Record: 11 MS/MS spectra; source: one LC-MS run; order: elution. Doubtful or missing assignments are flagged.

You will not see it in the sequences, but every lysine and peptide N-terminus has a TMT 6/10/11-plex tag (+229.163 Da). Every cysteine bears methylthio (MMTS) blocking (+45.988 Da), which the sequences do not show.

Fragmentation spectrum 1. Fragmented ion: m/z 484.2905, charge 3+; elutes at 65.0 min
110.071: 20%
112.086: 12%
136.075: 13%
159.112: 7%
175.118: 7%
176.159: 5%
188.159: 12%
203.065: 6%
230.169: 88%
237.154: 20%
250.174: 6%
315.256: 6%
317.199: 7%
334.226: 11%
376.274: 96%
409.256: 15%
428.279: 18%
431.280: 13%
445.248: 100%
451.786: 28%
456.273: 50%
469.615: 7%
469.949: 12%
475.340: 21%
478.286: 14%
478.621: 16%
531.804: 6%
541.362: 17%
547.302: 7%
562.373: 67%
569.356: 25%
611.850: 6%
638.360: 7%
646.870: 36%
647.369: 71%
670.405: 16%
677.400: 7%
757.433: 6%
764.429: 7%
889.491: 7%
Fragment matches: y1 +K (376.274), y2 +V (475.340), y3 +S (562.373), y4 +D (677.400), y5 +S (764.429), b1 +S (317.199), b2^2 +R (237.154), b6 (889.491), b6^2 (445.248), b2-NH3 (456.273), b3-NH3 (569.356), b4-NH3 (670.405), b5-NH3 (757.433), precursor-H2O^3 (478.286), internal SD (203.065), imm R-NH3 (112.086), cleaved tag (230.169), precursor-H2O^3 13C (478.621)
Interpretation: SRLTSDSVK (very strong, 99%)

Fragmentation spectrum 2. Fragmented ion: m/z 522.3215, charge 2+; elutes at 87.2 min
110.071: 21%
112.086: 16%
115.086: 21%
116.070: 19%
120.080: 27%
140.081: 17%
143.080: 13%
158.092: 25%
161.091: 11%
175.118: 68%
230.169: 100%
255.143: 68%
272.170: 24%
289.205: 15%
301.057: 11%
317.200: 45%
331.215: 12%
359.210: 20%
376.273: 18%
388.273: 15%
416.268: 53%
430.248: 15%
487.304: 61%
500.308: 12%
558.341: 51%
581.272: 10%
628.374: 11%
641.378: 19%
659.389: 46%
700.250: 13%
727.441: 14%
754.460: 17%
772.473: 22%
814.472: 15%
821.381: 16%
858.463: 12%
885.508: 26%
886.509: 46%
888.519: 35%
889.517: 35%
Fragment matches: y1 +R (175.118), y2 +P (272.170), y6 (628.374), y7 +V (727.441), b1 +S (317.200), b2 +V (416.268), b3 +A (487.304), b4 +A (558.341), b5 +T (659.389), b6 +I (772.473), y1-NH3 (158.092), y2-NH3 (255.143), b5-H2O (641.378), b6-H2O (754.460), a1 (289.205), a2 (388.273), internal AA-CO (115.086), internal AA (143.080), imm R-NH3 (112.086), cleaved tag (230.169)
Interpretation: SVAATIPR (very strong, 99%)

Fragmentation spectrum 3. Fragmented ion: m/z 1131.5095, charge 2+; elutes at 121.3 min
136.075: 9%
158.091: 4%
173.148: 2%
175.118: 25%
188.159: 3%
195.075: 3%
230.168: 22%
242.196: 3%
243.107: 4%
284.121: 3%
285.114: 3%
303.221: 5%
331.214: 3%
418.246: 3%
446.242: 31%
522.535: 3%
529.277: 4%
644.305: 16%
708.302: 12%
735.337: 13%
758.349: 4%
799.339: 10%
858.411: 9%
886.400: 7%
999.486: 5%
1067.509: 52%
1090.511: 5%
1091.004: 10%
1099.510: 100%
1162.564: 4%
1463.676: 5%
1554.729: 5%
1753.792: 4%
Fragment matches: y1 +R (175.118), y6 (799.339), y13 (1554.729), b1 +T (331.214), b2 +D (446.242), b4 +M(ox)D (708.302), b8 (1162.564), b11 +VSD (1463.676), y1-NH3 (158.091), y6-CH4SO (735.337), b3-CH4SO (529.277), b4-CH4SO (644.305), b5-CH4SO (758.349), b6-CH4SO (886.400), b7-CH4SO (999.486), a1 (303.221), a2 (418.246), precursor-CH4SO^2 (1099.510), imm Y (136.075), cleaved tag (230.168)
Interpretation: TDM(ox)DNQIVVSDYAQM(ox)DR (strong, 90%)

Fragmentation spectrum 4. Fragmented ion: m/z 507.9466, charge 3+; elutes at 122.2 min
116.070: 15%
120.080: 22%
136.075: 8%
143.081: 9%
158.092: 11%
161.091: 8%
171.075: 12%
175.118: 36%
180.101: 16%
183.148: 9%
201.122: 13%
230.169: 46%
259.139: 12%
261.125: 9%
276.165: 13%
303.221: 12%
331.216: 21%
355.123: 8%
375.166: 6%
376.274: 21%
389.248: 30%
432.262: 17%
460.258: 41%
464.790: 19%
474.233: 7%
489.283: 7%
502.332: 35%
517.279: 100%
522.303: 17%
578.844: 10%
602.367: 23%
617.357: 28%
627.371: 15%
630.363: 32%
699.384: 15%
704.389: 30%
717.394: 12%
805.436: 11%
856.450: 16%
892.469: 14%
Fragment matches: y1 +R (175.118), y2 +T (276.165), y3 +I (389.248), y4 +I (502.332), y5 +D (617.357), y6 +S (704.389), y7 +T (805.436), y8 +S (892.469), b1 +T (331.216), b2 +E (460.258), b3 +G (517.279), b4 +I (630.363), b5 +S (717.394), y1-NH3 (158.092), y2-NH3 (259.139), b5-H2O (699.384), a1 (303.221), a2 (432.262), a3 (489.283), a4 (602.367), internal IS (201.122), cleaved tag (230.169)
Interpretation: TEGISTSDIITR (very strong, 99%)

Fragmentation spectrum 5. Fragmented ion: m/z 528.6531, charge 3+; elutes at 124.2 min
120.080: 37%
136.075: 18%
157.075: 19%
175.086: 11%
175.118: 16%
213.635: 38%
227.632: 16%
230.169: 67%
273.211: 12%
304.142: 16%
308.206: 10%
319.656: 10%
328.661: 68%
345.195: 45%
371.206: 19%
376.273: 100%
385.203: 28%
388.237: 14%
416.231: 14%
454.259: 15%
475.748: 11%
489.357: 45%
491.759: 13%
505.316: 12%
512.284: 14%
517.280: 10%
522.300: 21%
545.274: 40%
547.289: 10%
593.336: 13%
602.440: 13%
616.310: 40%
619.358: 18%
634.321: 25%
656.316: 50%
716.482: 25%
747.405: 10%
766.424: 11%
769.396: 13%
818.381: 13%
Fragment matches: y1 +K (376.273), y2 +I (489.357), y3 +L (602.440), y4 +N (716.482), b2 +SH (454.259), b2^2 (227.632), b4 +SD (656.316), b4^2 (328.661), b5 +I (769.396), b5^2 (385.203), b7^2 +VN (491.759), b4-H2O^2 (319.656), cleaved tag (230.169)
Interpretation: SHSDIVNLIK (very strong, 99%)

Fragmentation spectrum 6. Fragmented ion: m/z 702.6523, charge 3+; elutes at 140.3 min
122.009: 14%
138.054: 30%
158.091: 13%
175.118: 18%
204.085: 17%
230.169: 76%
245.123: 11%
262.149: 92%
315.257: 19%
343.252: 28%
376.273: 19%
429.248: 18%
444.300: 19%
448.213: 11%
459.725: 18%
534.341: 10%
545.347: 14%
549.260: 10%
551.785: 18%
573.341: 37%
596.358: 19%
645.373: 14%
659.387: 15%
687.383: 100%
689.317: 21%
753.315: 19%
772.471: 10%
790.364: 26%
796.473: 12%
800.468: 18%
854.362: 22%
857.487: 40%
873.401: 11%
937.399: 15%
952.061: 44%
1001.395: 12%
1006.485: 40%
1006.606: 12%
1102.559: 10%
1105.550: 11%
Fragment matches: y1 +R (175.118), y2 +S (262.149), y4 +AD (448.213), y5 +T (549.260), y7 +GM(ox) (753.315), y8 +T (854.362), y9 +M(ox) (1001.395), b1 +I (343.252), b2 +T (444.300), b3 +E (573.341), b4 +N (687.383), b5 +I (800.468), b6 +G (857.487), b7 +C (1006.485), b8 +V (1105.550), y1-NH3 (158.091), y2-NH3 (245.123), y7-CH4SO (689.317), y8-CH4SO (790.364), y9-CH4SO (937.399), a1 (315.257), a3 (545.347), a4 (659.387), a5 (772.471), cleaved tag (230.169)
Interpretation: ITENIGCVM(ox)TGM(ox)TADSR (very strong, 99%)

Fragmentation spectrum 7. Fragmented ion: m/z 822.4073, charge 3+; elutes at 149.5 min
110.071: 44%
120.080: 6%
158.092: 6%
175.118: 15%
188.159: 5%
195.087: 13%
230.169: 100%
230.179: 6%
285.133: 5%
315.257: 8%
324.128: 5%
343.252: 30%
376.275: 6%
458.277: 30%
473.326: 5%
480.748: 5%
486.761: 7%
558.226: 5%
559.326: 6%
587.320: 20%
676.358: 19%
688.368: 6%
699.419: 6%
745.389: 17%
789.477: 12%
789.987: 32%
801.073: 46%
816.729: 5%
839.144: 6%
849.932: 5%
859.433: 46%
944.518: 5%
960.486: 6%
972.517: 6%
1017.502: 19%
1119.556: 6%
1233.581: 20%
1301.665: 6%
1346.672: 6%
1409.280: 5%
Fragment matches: y1 +R (175.118), y6 (676.358), y8 +HF (960.486), y8^2 (480.748), y9 +G (1017.502), y11 +SE (1233.581), y12 +I (1346.672), b1 +L (343.252), b2 +D (458.277), b3 +E (587.320), b4 +T (688.368), b5 +G (745.389), b6 +N (859.433), b7 +L (972.517), b8 +M(ox) (1119.556), y1-NH3 (158.092), b10-H2O (1301.665), a1 (315.257), a3 (559.326), a7 (944.518), precursor-CH4SO^3 (801.073), precursor-NH3^3 (816.729), internal GH (195.087), internal HF (285.133), internal EGH (324.128), imm H (110.071), imm F (120.080), cleaved tag (230.169)
Interpretation: LDETGNLM(ox)ISEGHFASETIR (very strong, 99%)

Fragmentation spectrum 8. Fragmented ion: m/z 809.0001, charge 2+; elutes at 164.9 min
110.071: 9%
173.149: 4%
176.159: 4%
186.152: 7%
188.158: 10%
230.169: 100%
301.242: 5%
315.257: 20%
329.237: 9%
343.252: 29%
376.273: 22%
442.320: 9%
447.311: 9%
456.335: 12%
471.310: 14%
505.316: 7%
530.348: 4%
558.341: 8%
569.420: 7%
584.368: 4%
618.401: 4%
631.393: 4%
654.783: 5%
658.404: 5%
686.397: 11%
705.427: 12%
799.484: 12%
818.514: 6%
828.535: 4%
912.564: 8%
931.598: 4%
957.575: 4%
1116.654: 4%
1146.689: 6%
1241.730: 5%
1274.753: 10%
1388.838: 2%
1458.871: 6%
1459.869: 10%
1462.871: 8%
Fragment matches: y1 +K (376.273), y2 +E (505.316), y3 +I (618.401), y4 +S (705.427), y5 +L (818.514), y6 +L (931.598), y8 +SQ (1146.689), y9 +Q (1274.753), b1 +L (343.252), b2 +Q (471.310), b3 +S (558.341), b4 +Q (686.397), b5 +L (799.484), b6 +L (912.564), b9 +SIE (1241.730), a1 (315.257), a3 (530.348), a4 (658.404), cleaved tag (230.169)
Interpretation: LQSQLLSIEK (weak, 50%); alternatively LQSQLLSLEK (weak, 50%)
Leucine and isoleucine cannot be told apart here.

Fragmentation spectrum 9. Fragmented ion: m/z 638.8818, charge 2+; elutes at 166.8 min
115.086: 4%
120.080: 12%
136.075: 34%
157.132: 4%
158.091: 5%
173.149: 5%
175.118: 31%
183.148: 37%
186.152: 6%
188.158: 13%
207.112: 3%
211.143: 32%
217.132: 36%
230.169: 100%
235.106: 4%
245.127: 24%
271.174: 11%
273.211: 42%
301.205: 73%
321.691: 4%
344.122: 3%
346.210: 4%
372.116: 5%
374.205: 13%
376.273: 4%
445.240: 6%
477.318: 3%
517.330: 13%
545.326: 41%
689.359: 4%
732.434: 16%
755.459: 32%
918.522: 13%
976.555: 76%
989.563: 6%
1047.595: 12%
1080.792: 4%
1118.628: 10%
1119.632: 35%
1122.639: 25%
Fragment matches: y1 +R (175.118), y6 (732.434), y8 +PF (976.555), b1 +A (301.205), b3 +PF (545.326), b5 +PL (755.459), b6 +Y (918.522), b7 +A (989.563), y1-NH3 (158.091), y2-NH3 (271.174), a1 (273.211), a3 (517.330), internal PL-CO (183.148), internal YA-CO (207.112), internal PL (211.143), internal PF-CO (217.132), internal YA (235.106), internal PF (245.127), internal PLY (374.205), internal PLYA (445.240), internal PFPLYA (689.359), imm F (120.080), imm Y (136.075), cleaved tag (230.169)
Interpretation: APFPLYALR (very strong, 99%)

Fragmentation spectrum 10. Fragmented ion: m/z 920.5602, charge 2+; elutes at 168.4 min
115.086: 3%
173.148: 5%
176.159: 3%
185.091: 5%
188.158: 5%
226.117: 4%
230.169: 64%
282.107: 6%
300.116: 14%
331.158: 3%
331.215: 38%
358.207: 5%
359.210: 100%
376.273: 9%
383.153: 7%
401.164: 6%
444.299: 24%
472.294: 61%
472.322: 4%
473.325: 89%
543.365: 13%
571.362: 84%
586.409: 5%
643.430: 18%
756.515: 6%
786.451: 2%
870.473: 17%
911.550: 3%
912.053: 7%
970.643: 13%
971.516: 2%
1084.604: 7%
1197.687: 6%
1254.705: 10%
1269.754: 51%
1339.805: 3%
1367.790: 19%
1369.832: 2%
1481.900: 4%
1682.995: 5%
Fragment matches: y1 +K (376.273), y2 +P (473.325), y3 +L (586.409), y4 +G (643.430), y5 +L (756.515), y7 +TL (970.643), y10 +PSD (1269.754), y12 +LV (1481.900), b1 +E (359.210), b2 +L (472.294), b3 +V (571.362), b6 +PSD (870.473), b7 +T (971.516), b8 +L (1084.604), b9 +L (1197.687), b10 +G (1254.705), b11 +L (1367.790), a1 (331.215), a2 (444.299), a3 (543.365), precursor-H2O^2 (911.550), internal PS (185.091), internal PSD-H2O (282.107), internal PSD (300.116), internal PSDT (401.164), cleaved tag (230.169)
Interpretation: ELVPSDTLLGLPK (very strong, 99%)

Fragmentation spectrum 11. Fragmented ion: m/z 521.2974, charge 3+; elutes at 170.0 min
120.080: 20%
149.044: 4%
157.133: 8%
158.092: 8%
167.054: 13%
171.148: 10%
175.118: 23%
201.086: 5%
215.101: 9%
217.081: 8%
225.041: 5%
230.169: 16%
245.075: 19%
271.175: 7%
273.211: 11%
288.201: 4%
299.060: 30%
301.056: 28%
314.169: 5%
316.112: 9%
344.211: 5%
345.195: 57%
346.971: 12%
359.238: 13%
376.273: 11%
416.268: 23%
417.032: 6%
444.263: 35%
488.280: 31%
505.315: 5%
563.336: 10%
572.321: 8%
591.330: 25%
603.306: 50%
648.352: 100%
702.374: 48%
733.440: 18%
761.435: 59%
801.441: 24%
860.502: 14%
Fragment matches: y1 +R (175.118), y2 +I (288.201), y3 +A (359.238), y4 +E (488.280), y5 +D (603.306), y6 +V (702.374), y7 +V (801.441), b1 +D (345.195), b2 +V (444.263), b3 +F (591.330), b4 +G (648.352), b5 +I (761.435), b6 +V (860.502), y1-NH3 (158.092), y2-NH3 (271.175), a2 (416.268), a3 (563.336), a5 (733.440), internal EA (201.086), internal VD (215.101), internal DE-CO (217.081), internal DE (245.075), internal VVD (314.169), internal DEA (316.112), imm F (120.080), cleaved tag (230.169)
Interpretation: DVFGIVVDEAIR (very strong, 99%)

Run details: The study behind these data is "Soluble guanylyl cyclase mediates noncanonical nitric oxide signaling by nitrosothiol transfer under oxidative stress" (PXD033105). Organisms in this study: Mus musculus and Rattus norvegicus. Proteins digested with trypsin, TMT 10-plex labelled, pooled, high-pH RP fractionated; biotinylated (formerly S-nitrosated) peptides enriched by avidin affinity; nano-LC C18 on Orbitrap, data-dependent CID MS/MS. Protease: trypsin. Recorded on Q Exactive HF.